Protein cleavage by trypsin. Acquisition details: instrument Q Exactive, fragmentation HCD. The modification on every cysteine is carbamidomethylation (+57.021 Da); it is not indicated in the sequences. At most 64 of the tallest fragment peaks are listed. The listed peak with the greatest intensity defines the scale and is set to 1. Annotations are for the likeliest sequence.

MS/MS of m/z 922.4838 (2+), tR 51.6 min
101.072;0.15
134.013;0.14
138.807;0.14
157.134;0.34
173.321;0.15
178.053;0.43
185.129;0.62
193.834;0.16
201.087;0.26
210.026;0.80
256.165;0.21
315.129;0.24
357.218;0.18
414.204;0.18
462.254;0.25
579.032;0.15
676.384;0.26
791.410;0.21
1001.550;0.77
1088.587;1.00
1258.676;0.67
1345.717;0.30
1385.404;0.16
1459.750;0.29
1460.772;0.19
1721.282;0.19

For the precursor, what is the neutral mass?
1842.953 Da, which is the difference m/z − 1.00728 multiplied by 2.

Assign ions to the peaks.
m/z 462.254: y4
m/z 676.384: y6 +TL
m/z 791.410: y7 +D
m/z 1001.550: y9 +PI
m/z 1088.587: y10 +S
m/z 1258.676: y12 +GL
m/z 1345.717: y13 +S
m/z 1459.750: y14 +N
m/z 185.129: b2 +AL
m/z 256.165: b3 +A
m/z 357.218: y3-H2O
m/z 157.134: a2
m/z 201.087: int(AE)
m/z 315.129: int(AEN)

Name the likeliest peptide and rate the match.
ALAENSGLSPIDTLSEVK [confident]